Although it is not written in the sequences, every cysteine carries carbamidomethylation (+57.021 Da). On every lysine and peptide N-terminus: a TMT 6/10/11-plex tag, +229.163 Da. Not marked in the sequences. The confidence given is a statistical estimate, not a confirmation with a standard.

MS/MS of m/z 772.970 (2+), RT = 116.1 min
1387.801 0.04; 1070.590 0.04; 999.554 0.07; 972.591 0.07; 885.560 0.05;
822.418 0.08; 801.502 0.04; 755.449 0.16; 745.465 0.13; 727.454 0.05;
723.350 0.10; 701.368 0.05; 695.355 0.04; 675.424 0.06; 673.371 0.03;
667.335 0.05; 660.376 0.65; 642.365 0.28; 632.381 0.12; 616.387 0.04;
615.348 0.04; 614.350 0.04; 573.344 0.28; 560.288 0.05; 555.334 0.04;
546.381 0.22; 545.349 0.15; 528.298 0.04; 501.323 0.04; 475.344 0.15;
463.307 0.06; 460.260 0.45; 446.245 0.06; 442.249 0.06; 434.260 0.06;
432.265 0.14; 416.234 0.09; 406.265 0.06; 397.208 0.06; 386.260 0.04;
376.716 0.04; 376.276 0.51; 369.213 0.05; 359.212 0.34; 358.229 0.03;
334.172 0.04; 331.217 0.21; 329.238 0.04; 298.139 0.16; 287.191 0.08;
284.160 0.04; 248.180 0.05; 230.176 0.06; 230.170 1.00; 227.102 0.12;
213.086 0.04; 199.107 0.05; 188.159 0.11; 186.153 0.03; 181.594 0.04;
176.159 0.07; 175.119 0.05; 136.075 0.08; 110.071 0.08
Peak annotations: 376.28 = y1, 475.34 = y2, 546.38 = y3, 675.42 = y4, 885.56 = y6, 972.59 = y7, 359.21 = b1, 460.26 = b2, 573.34 = b3, 660.38 = b4, 999.55 = b7, 1070.59 = b8, 442.25 = b2-H2O, 555.33 = b3-H2O, 642.37 = b4-H2O, 755.45 = b5-H2O, 331.22 = a1, 432.27 = a2, 545.35 = a3, 632.38 = a4, 199.11 = internal PE-CO, 227.10 = internal PE, 298.14 = internal PEA, 397.21 = internal PEAV, 230.17 = intact tag
ID: ETISLPEAVK
P(correct): 99%
Runners-up: nothing close
Matched intensity: 71%
Backbone bonds with an ion: 8 of 9

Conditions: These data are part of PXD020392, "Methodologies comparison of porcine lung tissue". Source species: Sus scrofa domesticus. Protein cleavage by trypsin. These are HCD spectra acquired on Orbitrap Fusion Lumos.